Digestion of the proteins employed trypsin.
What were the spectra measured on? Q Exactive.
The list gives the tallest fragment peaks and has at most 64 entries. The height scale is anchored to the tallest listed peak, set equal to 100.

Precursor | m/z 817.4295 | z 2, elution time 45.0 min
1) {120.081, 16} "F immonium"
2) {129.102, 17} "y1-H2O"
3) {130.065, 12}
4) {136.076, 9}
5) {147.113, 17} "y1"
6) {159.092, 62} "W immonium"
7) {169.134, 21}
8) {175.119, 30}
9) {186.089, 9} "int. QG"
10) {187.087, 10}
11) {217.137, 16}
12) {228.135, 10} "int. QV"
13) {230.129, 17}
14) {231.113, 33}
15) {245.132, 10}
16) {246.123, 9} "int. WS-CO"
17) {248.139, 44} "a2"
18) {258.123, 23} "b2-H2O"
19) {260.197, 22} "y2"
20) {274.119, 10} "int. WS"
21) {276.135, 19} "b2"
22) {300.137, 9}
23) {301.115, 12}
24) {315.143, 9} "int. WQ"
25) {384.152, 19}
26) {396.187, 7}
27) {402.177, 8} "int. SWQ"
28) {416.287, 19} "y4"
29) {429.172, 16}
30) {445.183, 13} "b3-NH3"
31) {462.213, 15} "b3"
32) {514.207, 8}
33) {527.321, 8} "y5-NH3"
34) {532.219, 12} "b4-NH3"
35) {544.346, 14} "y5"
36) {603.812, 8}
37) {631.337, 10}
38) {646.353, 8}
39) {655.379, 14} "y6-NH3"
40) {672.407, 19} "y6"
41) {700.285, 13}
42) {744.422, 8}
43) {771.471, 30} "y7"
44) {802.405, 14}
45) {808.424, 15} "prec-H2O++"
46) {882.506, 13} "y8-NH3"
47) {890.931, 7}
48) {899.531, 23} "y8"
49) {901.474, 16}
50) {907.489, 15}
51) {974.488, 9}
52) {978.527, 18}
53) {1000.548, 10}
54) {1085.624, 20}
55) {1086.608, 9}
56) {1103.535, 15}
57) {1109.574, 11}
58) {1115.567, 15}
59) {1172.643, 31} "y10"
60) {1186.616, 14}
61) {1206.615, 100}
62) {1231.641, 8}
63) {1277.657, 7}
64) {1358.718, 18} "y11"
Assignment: QFWSWQVQQGVLK (prob. 0.99)
Chemical formula: C78H112N20O19 | Calculated monoisotopic mass: 1632.8413 Da | Explained intensity: 48% | Cleavages seen: 9 of 12 | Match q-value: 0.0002